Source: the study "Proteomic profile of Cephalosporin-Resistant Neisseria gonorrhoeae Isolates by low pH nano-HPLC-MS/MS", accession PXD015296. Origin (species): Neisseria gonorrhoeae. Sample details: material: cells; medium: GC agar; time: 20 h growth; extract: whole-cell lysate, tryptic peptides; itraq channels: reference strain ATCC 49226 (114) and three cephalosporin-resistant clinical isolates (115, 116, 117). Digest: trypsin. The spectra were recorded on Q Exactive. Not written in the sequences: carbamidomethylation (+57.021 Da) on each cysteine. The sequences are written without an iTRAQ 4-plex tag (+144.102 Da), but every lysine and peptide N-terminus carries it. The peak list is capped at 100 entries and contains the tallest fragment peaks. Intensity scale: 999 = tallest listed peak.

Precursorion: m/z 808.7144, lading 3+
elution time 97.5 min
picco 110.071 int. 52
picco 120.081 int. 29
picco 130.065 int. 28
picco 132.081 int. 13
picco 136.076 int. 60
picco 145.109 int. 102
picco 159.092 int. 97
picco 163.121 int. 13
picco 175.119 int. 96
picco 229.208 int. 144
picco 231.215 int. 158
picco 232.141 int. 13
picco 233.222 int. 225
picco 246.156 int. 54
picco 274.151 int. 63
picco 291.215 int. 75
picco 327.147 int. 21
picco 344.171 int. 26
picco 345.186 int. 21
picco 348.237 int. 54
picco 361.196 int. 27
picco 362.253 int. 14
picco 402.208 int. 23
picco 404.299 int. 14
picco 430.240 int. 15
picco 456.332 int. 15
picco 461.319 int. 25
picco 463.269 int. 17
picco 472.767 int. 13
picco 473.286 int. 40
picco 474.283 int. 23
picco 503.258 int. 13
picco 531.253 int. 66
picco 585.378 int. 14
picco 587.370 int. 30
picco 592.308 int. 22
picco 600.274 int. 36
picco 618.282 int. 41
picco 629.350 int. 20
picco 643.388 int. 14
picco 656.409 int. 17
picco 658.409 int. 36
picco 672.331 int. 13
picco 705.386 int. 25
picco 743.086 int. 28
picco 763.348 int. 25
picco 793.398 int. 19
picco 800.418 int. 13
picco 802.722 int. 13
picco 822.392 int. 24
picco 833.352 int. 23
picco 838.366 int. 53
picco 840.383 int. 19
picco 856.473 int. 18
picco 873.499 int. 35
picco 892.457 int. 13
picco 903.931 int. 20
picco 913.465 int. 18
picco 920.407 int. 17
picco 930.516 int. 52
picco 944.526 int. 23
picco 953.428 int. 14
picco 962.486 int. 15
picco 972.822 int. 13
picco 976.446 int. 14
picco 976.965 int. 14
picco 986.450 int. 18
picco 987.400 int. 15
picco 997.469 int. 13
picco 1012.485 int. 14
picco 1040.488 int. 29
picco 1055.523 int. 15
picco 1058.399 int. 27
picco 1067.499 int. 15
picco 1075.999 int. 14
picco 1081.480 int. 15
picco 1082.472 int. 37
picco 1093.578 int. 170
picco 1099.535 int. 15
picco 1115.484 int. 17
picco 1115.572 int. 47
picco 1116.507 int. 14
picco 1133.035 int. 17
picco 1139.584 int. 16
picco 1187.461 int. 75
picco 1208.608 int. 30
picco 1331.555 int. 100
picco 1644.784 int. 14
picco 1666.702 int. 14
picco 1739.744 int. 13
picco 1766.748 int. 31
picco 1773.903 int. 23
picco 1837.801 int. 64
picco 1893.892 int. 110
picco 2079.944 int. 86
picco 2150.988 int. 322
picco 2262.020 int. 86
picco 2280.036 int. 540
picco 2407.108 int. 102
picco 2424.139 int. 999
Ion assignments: 2424.14 parent, 2150.99 y19, 1093.58 y9, 1893.89 y16, 145.11 whole tag, 1331.56 b11, 159.09 imm W, 175.12 y1, 2079.94 y18, 531.25 b4, 1837.80 b16, 274.15 b1, 136.08 imm Y, 246.16 a1, 838.37 b7, 930.52 y8, 618.28 b5, 600.27 b5-H2O, 658.41 y5, 873.50 y7, 1766.75 b15, 587.37 y4, 1040.49 y18(2+), 361.20 y2, 344.17 y2-NH3, 763.35 b6-H2O, 822.39 y14(2+), 402.21 b3, 474.28 y3, 345.19 b2, 903.93 y15(2+), 856.47 y7-NH3, 1067.50 y19-NH3(2+), 1081.48 b9, 1076.00 y19(2+), 503.26 a4, 672.33 y11(2+), 802.72 parent-H2O(3+)
Match: EAGESYGWGLDYGNTALLWR plus a sodium ion in place of a proton (+21.982 Da), site not determined
Match probability: 90%